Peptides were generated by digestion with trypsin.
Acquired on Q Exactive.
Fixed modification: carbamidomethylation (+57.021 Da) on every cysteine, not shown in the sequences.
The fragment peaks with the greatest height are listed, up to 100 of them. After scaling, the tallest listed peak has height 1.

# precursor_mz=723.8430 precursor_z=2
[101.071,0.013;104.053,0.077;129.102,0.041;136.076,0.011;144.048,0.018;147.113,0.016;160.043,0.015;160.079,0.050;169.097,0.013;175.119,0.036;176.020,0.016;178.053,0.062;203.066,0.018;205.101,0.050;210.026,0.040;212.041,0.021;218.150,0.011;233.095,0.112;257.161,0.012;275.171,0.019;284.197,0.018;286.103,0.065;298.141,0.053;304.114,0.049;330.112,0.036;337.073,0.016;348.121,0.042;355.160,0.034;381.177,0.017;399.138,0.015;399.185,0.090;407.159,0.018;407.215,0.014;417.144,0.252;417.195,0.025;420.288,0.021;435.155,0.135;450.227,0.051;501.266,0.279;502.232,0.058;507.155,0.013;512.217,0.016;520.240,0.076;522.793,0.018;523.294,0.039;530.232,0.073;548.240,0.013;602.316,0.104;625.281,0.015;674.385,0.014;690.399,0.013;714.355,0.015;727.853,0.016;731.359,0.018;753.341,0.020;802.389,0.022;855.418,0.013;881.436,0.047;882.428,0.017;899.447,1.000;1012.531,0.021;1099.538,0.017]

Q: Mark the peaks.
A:
147.113	y1 +K
275.171	y2 +Q
501.266	y4 +PE
602.316	y5 +T
731.359	y6 +E
802.389	y7 +A
899.447	y8 +P
450.227	y8²⁺
1012.531	y9 +I
233.095	b2 +MT
348.121	b3 +D
435.155	b4 +S
548.240	b5 +I
129.102	y1-H2O
257.161	y2-H2O
881.436	y8-H2O
882.428	y8-NH3
330.112	b3-H2O
417.144	b4-H2O
530.232	b5-H2O
205.101	a2
407.159	a4
520.240	a5
169.097	int(PA)
203.066	int(DS)
286.103	int(TDS-H2O)
298.141	int(PAE)
304.114	int(TDS)
355.160	int(PEQ)
399.185	int(PAET)
417.195	int(TDSI)
625.281	int(PAETPE)
101.071	Imm-Q
104.053	Imm-M

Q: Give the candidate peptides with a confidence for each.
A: MTDSIPAETPEQK (confident, 99%)

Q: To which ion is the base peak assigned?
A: At m/z 899.447 the ion is y8, which denotes the last 8 residues (PAETPEQK), charge 1+.